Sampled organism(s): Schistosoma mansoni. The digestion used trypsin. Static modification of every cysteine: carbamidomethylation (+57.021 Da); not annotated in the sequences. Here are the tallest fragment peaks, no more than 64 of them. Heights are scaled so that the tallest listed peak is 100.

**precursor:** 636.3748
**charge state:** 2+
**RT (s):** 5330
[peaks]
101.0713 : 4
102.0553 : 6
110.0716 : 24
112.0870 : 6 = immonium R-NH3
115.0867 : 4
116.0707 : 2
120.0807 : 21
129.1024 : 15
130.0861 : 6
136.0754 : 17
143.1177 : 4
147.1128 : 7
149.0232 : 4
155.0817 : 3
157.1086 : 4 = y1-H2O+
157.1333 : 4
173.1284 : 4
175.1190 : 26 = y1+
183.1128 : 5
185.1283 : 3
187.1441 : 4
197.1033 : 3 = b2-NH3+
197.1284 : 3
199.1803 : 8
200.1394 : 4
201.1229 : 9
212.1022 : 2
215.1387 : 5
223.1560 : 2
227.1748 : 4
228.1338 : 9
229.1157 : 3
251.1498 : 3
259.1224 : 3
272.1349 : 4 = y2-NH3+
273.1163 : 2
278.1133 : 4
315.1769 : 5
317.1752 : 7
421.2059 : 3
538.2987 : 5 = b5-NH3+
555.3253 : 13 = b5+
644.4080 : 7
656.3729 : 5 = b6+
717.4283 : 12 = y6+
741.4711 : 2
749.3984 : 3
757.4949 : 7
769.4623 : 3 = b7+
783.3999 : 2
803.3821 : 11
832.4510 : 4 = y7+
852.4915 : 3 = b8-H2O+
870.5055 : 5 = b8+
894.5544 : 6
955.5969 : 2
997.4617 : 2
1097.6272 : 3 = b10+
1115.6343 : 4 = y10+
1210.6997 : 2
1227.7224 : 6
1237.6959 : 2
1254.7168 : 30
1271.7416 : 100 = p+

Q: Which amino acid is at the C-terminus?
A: R (arginine).

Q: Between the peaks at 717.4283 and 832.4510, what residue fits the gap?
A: Spacing 115.0227 -> aspartate (D), residue mass 115.0269.

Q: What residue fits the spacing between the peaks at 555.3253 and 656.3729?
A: A gap of 101.0476 fits threonine (T), residue mass 101.0477.

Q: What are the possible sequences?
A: RGLIDTITLNR
Certainty: secure
Close rivals: none

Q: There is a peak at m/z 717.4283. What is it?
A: The identity of the m/z 717.4283 peak is y6+: the last 6 residues (TITLNR), charge 1+.

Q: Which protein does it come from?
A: Fimbrin (FM, Q26574), residues 229 to 239; it is shared, with other genes numbering 1.

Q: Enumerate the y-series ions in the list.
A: y1, y6, y7 and y10.

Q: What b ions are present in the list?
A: b5, b6, b7, b8 and b10.